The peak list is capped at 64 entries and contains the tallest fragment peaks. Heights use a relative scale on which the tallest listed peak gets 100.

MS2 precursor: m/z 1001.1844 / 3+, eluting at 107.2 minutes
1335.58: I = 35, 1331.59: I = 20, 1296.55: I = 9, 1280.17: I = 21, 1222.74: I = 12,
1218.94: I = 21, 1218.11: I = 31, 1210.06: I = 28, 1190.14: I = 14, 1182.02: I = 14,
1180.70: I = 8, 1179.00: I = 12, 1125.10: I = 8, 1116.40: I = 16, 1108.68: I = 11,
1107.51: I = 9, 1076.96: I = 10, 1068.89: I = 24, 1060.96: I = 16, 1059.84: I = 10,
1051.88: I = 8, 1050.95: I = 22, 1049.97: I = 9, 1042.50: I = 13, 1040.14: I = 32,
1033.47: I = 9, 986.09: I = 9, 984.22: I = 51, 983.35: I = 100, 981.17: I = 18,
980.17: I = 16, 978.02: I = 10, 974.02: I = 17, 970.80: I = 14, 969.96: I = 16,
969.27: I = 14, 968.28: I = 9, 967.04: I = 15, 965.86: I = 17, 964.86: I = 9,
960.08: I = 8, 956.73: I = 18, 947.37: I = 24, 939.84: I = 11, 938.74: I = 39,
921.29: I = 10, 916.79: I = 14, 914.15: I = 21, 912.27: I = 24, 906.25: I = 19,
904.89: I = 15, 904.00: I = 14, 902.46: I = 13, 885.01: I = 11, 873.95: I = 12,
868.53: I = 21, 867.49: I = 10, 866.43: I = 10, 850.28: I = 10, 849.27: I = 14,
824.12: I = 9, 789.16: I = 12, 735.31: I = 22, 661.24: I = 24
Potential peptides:
#1 [Carbamidomethyl]-GIILIGEIGGNAEELASEYLIQNNTGQK - 35%
Neutral mass: 3000.531 Da
Annotation: 661.24: y6 | 866.43: b8 | 902.46: y8 | 1040.14: y19++ | 1125.10: y21++ | 1218.11: y23++ | 1335.58: b25++

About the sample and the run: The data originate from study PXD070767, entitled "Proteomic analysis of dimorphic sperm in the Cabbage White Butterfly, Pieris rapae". The sample comes from Pieris rapae rapae. Experimental condition: health: wild-caught adult male. Proteins were proteolysed with trypsin. Instrument = Orbitrap Fusion Lumos; fragmentation = CID. Fragment m/z values are accurate only to about 0.5.